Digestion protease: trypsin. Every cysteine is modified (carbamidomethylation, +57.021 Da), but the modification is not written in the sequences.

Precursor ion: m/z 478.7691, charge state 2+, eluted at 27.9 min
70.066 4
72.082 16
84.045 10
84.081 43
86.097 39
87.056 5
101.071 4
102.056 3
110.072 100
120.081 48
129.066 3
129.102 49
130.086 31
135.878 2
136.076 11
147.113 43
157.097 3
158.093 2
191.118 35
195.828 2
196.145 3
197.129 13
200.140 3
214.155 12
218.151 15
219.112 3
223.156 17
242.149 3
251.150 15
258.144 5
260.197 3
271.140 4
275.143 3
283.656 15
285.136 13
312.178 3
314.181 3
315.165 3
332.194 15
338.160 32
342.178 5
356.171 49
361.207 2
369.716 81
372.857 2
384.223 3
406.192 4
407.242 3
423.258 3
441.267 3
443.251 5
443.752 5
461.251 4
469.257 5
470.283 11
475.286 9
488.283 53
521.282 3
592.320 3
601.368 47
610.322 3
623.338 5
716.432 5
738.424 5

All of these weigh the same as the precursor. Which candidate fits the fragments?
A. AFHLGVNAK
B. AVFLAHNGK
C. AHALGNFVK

Selected: A, AFHLGVNAK.

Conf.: 0.99
Peaks accounted for: imm(H) at 110.072, y7^2 at 369.716, y5 at 488.283, b3 at 356.171, y1-H2O at 129.102, imm(F) at 120.081, y6 at 601.368, y1 at 147.113, imm(K-NH3) at 84.081, imm(L/I) at 86.097, a2 at 191.118, b3-H2O at 338.160, y1-NH3 at 130.086, int. HL-CO at 223.156, imm(V) at 72.082, y3 at 332.194, int. HL at 251.150, y2 at 218.151, int. FH at 285.136, b4 at 469.257, y8^2 iso1 at 443.752, y7 at 738.424, y8^2 at 443.251, int. GVNA at 342.178, imm(N) at 87.056, int. GVN at 271.140, int. LGVN at 384.223, y3-NH3 at 315.165, int. HLGV at 407.242, y3-H2O at 314.181, y2-H2O at 200.140, int. GV at 157.097, b2 at 219.112, y7-NH3^2 at 361.207